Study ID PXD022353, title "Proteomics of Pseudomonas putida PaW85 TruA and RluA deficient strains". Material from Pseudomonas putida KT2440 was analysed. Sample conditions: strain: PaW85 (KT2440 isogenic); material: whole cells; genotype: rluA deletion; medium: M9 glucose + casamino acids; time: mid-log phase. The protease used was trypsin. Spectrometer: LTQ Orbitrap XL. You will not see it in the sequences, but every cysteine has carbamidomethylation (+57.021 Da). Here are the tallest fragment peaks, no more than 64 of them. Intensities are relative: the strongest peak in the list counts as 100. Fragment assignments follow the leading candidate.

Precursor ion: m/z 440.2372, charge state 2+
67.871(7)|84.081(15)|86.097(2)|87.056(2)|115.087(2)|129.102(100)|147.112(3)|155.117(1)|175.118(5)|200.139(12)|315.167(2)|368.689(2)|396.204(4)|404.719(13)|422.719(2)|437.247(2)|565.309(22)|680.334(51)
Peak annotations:
175.118: y1
437.247: y3
565.309: y5
680.334: y6
404.719: y7^2
200.139: b2
315.167: b3
396.204: y7-NH3^2
84.081: imm(K-NH3)
Peptide call: AKDGAYVR
Reliability: 0.99
Modified residues: none
Chemical formula: C38H62N12O12
Error: -1.3 ppm
Bonds covered: 5 of 7
Organism: Pseudomonas putida
Observed mass: 878.460 Da